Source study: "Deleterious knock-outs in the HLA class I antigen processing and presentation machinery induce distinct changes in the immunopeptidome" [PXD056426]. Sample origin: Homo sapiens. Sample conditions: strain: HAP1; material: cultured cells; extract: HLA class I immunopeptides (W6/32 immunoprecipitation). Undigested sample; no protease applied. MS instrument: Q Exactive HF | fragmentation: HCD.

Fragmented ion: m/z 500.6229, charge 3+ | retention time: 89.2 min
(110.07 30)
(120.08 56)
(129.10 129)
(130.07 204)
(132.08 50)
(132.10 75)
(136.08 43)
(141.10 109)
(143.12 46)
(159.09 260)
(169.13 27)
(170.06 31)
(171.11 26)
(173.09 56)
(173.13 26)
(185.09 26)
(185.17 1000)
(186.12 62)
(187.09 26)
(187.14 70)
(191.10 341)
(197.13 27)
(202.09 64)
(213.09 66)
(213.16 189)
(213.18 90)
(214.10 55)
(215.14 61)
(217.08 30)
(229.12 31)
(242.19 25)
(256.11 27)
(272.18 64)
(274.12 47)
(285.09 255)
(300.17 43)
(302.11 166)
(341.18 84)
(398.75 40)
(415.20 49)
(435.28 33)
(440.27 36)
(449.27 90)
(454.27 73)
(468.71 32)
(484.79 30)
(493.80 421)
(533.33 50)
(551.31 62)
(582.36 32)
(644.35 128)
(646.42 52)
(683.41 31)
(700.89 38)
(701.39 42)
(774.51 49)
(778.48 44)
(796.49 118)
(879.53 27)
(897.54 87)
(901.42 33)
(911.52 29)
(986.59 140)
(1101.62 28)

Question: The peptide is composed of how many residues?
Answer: 13 residues in total.

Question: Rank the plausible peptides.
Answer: VIWDPDKLKTITA
Confidence: confident, 99%

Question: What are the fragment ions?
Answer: 159.09 (Imm-W); 173.09 (y2-H2O); 185.09 (internal-DP-CO); 185.17 (a2); 187.14 (internal-TI-CO); 191.10 (y2); 197.13 (internal-TI-H2O); 213.09 (internal-DP); 213.16 (b2); 215.14 (internal-TI); 242.19 (internal-KL); 272.18 (internal-IW-CO); 274.12 (internal-WD-CO); 300.17 (internal-IW); 302.11 (internal-WD); 341.18 (internal-PDK); 415.20 (internal-IWD); 454.27 (internal-PDKL); 484.79 (y9-H2O²⁺); 493.80 (y9²⁺); 533.33 (y5); 551.31 (y10²⁺); 582.36 (internal-PDKLK); 644.35 (y11²⁺); 646.42 (y6); 683.41 (internal-PDKLKT); 700.89 (y12²⁺); 701.39 (y12²⁺+i); 774.51 (y7); 986.59 (y9); 1101.62 (y10)